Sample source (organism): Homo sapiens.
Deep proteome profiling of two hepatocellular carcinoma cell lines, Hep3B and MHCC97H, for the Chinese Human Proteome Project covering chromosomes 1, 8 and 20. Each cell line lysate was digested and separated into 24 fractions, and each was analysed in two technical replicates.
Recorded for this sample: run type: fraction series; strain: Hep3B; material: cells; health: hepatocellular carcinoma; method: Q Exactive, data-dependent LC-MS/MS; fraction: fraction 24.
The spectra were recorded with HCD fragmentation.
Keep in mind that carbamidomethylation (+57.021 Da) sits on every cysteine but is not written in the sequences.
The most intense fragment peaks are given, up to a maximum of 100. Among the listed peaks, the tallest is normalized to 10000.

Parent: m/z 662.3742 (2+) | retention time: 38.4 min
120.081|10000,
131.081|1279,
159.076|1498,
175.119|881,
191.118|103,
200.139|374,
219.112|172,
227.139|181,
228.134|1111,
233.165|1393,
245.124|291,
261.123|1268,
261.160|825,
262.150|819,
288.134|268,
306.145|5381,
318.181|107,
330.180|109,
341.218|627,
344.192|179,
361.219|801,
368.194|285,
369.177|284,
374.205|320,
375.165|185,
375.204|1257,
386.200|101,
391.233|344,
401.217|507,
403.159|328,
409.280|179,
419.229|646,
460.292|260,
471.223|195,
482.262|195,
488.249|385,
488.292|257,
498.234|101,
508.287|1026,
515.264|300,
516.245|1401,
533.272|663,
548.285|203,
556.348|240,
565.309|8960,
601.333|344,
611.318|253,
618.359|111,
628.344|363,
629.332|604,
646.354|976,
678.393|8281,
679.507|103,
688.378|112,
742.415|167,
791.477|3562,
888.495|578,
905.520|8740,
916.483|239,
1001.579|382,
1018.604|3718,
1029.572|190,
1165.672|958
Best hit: SAFLNLIGFVSR
Confidence: 99%
Mods: none
Calculated mass: 1322.7347 Da
Error: -0.6 ppm
Matched intensity: 92%
Backbone bonds with an ion: 10 of 11
Species: Homo sapiens
Order not fixed by the main ion series: S1-A2
Matched peaks:
120.081  immonium F
565.309  y5
905.520  y8
678.393  y6
306.145  b3
1018.604  y9
791.477  y7
159.076  b2
516.245  b5-NH3
233.165  int. FL-CO
131.081  a2
375.204  int. FLN
228.134  int. LN
508.287  y4
646.354  b6
1165.672  y10
175.119  y1
261.160  int. FL
262.150  y2
361.219  y3
533.272  b5
419.229  b4
341.218  int. LNL
629.332  b6-NH3
888.495  y8-NH3
401.217  b4-H2O
1001.579  y9-NH3
200.139  int. LN-CO
628.344  b6-H2O
391.233  a4
515.264  b5-H2O
245.124  y2-NH3
288.134  b3-H2O
548.285  y5-NH3
344.192  y3-NH3
219.112  int. AF
742.415  b7-NH3
618.359  a6
318.181  int. IGF
191.118  int. AF-CO